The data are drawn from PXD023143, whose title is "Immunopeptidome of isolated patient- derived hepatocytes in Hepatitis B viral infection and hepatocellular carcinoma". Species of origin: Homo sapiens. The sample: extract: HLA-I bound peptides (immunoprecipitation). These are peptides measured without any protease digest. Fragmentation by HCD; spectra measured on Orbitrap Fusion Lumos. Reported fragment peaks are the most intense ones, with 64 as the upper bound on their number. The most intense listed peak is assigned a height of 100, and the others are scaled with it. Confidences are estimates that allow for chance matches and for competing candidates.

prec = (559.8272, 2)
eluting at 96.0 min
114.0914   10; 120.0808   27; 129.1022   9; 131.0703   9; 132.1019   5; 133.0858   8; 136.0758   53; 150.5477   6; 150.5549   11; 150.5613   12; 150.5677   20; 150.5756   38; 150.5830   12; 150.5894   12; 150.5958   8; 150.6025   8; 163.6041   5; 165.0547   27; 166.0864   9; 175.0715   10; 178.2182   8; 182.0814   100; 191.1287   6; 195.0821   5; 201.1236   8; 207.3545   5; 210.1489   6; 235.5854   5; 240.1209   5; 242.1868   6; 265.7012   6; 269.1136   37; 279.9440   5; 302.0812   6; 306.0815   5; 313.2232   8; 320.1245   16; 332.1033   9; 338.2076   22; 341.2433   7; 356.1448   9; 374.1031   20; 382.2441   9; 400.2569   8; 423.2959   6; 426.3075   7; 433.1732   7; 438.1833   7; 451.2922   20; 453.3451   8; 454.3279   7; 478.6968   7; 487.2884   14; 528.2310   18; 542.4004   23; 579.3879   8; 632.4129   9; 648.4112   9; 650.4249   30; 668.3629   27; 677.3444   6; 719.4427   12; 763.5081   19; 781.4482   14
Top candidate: [Gln->pyro-Glu]-QLILKAISSY
Estimated confidence: 99%
Other contenders: none found
Modified residues: cyclisation to pyroglutamate on the N-terminus; Elemental formula: C53H87N11O15; Theoretical neutral mass: 1117.6383 Da; Intensity explained: 43%; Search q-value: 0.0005; Neutral mass: 1117.640 Da; Order taken from the database: Q1-I3
Labelled peaks: imm. Y = 136.08 | y1+ = 182.08 | y2+ = 269.11 | int(LKA) = 313.22 | b3+ = 338.21 | y3+ = 356.14 | int(KAIS) = 400.26 | a4+ = 423.30 | int(ILKA) = 426.31 | b4+ = 451.29 | b5+ = 579.39 | b6-H2O+ = 632.41 | b6+ = 650.42 | y6+ = 668.36 | b7+ = 763.51 | y7+ = 781.45